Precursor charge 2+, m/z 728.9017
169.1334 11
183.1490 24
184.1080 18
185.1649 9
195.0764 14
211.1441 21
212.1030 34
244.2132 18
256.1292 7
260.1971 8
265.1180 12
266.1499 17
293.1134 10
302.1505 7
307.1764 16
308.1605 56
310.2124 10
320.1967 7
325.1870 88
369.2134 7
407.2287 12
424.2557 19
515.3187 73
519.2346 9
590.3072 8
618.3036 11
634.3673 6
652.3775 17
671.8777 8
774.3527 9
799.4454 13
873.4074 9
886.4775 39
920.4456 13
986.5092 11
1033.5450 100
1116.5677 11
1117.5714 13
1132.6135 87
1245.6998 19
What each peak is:
183.1490,int. PI-CO
184.1080,a2
195.0764,b2-NH3
211.1441,int. PI
212.1030,b2
256.1292,int. PSA
260.1971,y2
307.1764,b3-H2O
308.1605,b3-NH3
310.2124,int. PIV
325.1870,b3
369.2134,int. PSAL
407.2287,b4-NH3
424.2557,b4
515.3187,y5
519.2346,int. FSFH
634.3673,y6-H2O
652.3775,y6
671.8777,y12++
799.4454,y7
886.4775,y8
1033.5450,y9
1132.6135,y10
1245.6998,y11
Suggested sequence: NPIVFSFHPSALK
Confidence in the match: high, 99%
Molecular formula: C70H105N17O17 | Calculated mass: 1455.7874 Da | Error: +1.0 ppm | Matched intensity: 80% | Bond coverage: 9 of 12 | Observed mass: 1455.789 Da

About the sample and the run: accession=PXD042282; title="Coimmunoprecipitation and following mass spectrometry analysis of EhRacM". The specimen is from Entamoeba histolytica HM-1:IMSS. Digestion of the proteins employed trypsin. Spectrometer: Orbitrap Fusion Lumos.